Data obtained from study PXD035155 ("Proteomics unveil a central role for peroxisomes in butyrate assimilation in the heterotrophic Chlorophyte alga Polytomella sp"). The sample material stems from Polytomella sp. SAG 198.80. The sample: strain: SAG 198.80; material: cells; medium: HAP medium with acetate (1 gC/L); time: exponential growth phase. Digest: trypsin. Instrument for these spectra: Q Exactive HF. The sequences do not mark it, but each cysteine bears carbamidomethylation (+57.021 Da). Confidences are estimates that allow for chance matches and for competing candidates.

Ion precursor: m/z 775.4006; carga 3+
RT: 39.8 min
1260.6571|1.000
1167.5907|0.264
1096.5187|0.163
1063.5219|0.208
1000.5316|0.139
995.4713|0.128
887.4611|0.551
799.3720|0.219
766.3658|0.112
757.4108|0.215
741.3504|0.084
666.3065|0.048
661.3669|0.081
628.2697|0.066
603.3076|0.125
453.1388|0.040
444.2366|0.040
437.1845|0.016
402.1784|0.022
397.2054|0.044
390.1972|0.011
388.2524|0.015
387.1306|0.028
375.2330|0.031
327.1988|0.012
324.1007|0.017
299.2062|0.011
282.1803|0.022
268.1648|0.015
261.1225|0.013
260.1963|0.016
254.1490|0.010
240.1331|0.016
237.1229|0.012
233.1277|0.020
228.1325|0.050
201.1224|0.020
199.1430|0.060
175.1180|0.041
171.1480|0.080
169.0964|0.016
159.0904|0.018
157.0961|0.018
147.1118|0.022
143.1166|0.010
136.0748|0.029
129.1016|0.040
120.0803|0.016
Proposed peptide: VVATLCYEKPYLPECLQLK
Estimated probability: 0.90
Other contenders: none found
Theoretical neutral mass: 2323.1956 Da
Backbone bonds with an ion: 7 of 18
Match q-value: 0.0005
Measured neutral mass: 2323.180 Da
Stretches of unproven order: A3-K9, P10-L12, P13-E14, C15-L16
Fragment matches: 129.1016 y1-H2O; 136.0748 imm. Y; 147.1118 y1; 171.1480 a2; 199.1430 b2; 233.1277 int(PY-CO); 260.1963 y2; 261.1225 int(PY); 324.1007 int(CY); 387.1306 int(PEC); 388.2524 y3; 402.1784 int(CLQ); 437.1845 int(LCY); 444.2366 y7++; 453.1388 int(CYE); 628.2697 int(PECLQ); 661.3669 y5; 741.3504 int(PECLQL); 887.4611 y7; 1063.5219 y17++; 1260.6571 y10
Further peaks fit a co-eluting peptide: TYTNAGSVPYGGDGFVEVLATTQYPHGHR [z=4] - 175.1180 y1; 603.3076 y5; 766.3658 y6; 995.4713 y8; 1096.5187 y9